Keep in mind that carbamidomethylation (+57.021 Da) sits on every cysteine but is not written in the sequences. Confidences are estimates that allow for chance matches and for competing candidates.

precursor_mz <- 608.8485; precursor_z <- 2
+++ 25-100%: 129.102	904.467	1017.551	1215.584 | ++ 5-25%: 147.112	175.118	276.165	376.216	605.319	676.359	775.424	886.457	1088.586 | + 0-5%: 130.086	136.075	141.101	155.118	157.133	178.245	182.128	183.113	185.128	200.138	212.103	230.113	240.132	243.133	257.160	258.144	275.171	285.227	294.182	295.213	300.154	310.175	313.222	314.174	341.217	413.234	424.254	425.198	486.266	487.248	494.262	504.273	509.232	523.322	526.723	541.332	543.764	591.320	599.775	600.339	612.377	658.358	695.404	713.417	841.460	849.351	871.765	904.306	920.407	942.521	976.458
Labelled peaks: y(1) at 147.112, y(2) at 275.171, y(3) at 376.216, y(4) at 504.273, y(5) at 605.319, y(6) at 676.359, y(7) at 775.424, y(8) at 904.467, y(9) at 1017.551, y(10) at 1088.586, b(2) at 200.138, b(3) at 313.222, b(5) at 541.332, b(7) at 713.417, b(9) at 942.521, y(1)-H2O at 129.102, y(1)-NH3 at 130.086, y(2)-H2O at 257.160, y(2)-NH3 at 258.144, y(4)-H2O at 486.266, y(4)-NH3 at 487.248, y(8)-H2O at 886.457, b(2)-H2O at 182.128, b(2)-NH3 at 183.113, b(3)-H2O at 295.213, b(4)-H2O at 424.254, b(5)-H2O at 523.322, b(7)-H2O at 695.404, a(3) at 285.227, internal AI-CO at 157.133, internal AI at 185.128, internal TQ-H2O at 212.103, internal TQ at 230.113, internal IE at 243.133, internal EVA at 300.154, internal AIEV at 413.234
First choice: KAIEVATQTQK
Confidence: 0.99
Calculated monoisotopic mass: 1215.6823 Da
Matched intensity: 57%
Cleavages seen: 10 of 10
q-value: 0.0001
Neutral mass: 1215.682 Da
Residues whose order the peaks leave open: none

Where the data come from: Sample conditions: organism: Cuerna striata; material: spermatostyles (pooled from several males); extract: SDS-PAGE gel slice, in-gel tryptic digest; fraction: gel slice 3. The enzyme used for digestion was trypsin. Note that the instrument was Orbitrap Fusion Lumos.